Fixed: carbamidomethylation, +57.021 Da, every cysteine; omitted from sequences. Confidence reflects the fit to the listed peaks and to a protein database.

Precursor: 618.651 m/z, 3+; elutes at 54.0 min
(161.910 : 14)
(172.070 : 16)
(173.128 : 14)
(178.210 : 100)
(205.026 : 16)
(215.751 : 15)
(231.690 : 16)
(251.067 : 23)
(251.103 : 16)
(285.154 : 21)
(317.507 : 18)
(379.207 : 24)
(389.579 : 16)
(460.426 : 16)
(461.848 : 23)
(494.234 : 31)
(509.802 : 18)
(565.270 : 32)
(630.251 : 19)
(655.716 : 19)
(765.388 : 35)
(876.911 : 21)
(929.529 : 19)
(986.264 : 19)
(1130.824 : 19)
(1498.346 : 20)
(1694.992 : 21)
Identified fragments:
y3+: 379.207
y4+: 494.234
y5+: 565.270
y7+: 765.388
b2+: 172.070
b3+: 285.154
Proposed peptide: NGIDYKVADLSLADFGR
P(correct): 90%
Molecular formula: C82H128N22O27
Share of listed intensity explained: 26%
Cleavages seen: 6 of 16
Protein: Adenosylhomocysteinase (ahcY, A4ZHR8)

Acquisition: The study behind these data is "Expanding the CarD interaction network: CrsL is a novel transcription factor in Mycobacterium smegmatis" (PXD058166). The biological source of the sample is Mycolicibacterium smegmatis. Sample conditions: material: cells; genotype: wild type (untagged); time: exponential phase (6 h); medium: Middlebrook 7H9 with 0.2% glycerol and 0.05% Tween 80; extract: anti-FLAG immunoprecipitation eluate. Enzyme: trypsin. MS/MS on Orbitrap Fusion Lumos, fragmentation by HCD.